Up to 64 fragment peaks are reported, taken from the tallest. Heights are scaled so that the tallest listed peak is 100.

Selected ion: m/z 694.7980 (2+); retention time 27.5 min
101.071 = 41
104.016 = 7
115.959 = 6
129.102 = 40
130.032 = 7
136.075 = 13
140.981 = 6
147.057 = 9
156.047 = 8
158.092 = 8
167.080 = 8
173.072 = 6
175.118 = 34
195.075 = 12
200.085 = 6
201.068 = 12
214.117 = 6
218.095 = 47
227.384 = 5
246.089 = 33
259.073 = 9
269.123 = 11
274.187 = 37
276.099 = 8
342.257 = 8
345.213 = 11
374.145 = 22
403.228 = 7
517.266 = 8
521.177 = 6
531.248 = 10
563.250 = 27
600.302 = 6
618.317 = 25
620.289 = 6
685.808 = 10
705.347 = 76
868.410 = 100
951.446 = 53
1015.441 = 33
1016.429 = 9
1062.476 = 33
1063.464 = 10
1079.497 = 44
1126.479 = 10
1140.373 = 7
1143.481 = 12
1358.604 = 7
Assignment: AC[Propionamide]QM[Oxidation]YSTNEVR
Conf.: likely
Not ruled out: nothing close
What each peak is:
175.118 y1
274.187 y2
403.228 y3
517.266 y4
618.317 y5
705.347 y6
868.410 y7
1015.441 y8
1143.481 y9
246.089 b2
374.145 b3
521.177 b4
158.092 y1-NH3
600.302 y5-H2O
951.446 y8-CH4SO
1079.497 y9-CH4SO
1126.479 y9-NH3
563.250 y9-H2O^2
218.095 a2
276.099 int. QM[Oxidation]
101.071 Imm-Q
136.075 Imm-Y

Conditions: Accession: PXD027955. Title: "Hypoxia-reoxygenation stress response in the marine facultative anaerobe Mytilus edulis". In terms of species, the sample is from Mytilus edulis. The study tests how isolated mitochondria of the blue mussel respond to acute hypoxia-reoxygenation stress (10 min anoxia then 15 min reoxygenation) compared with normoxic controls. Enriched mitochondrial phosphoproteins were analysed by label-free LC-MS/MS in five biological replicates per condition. Conditions of this sample: material: digestive gland mitochondria; extract: phosphoprotein enrichment; treatment: normoxic control. The peptides come from proteins digested with trypsin. Measurements were performed with Q Exactive as the instrument.